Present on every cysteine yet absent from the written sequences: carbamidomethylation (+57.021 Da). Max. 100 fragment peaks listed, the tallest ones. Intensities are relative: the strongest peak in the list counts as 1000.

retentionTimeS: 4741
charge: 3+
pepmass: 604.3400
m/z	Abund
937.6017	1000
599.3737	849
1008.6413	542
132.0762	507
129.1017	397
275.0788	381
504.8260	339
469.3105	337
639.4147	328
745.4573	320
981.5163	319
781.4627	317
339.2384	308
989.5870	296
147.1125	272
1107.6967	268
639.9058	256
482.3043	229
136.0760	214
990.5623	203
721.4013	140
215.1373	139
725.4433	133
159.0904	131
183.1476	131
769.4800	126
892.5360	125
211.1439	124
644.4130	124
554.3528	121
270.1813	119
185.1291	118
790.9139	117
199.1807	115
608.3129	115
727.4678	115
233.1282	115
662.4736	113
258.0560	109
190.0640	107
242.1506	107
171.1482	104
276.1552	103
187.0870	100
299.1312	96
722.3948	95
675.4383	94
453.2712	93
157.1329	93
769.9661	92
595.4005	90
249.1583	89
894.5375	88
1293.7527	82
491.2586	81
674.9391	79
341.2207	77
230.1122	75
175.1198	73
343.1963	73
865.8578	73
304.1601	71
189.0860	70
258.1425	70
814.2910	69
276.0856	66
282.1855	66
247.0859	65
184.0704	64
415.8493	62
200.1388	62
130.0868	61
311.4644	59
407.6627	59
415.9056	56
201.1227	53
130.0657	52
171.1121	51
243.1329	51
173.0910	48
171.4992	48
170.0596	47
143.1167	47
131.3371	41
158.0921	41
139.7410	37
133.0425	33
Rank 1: NCSTAGLVAPLKPLIEK
Confidence: 99%
Modified residues: only the fixed ones; Formula: C80H139N21O24S; Intensity explained: 49%; Cleavages seen: 11 of 16; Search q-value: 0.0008; Specificity: one end was not made by the enzyme; Order taken from the database: N1-C2, G6-L7, P10-L11, P13-I15
What each peak is:
- 129.10: y(1)-H2O+
- 130.07: y(2)-NH3++
- 130.09: y(1)-NH3+
- 133.04: immonium C(cam)
- 147.11: y(1)+
- 230.11: int TAG
- 242.15: int AGL
- 247.09: a(2)+
- 258.06: b(2)-NH3+
- 258.14: y(2)-H2O+
- 270.18: int GLV
- 275.08: b(2)+
- 276.16: y(2)+
- 339.24: int PLK
- 343.20: int TAGL
- 453.27: int PLIE
- 469.31: y(8)++
- 504.83: y(9)++
- 554.35: y(10)++
- 599.37: y(5)+
- 639.41: y(12)++
- 674.94: y(13)++
- 675.44: y(13)++ isotope
- 725.44: y(14)++
- 727.47: y(6)+
- 937.60: y(8)+
- 1008.64: y(9)+
- 1107.70: y(10)+

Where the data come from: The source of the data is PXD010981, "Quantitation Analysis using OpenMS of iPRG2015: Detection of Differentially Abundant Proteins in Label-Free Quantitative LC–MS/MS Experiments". The sample under study is from Saccharomyces cerevisiae. Recorded for this sample: strain: S288c (ATCC 204508); material: tryptic digest of whole cells with spiked-in protein digests; spike-in mixture: sample 1. The proteins had been digested by trypsin. Acquisition details: instrument Q Exactive, fragmentation HCD.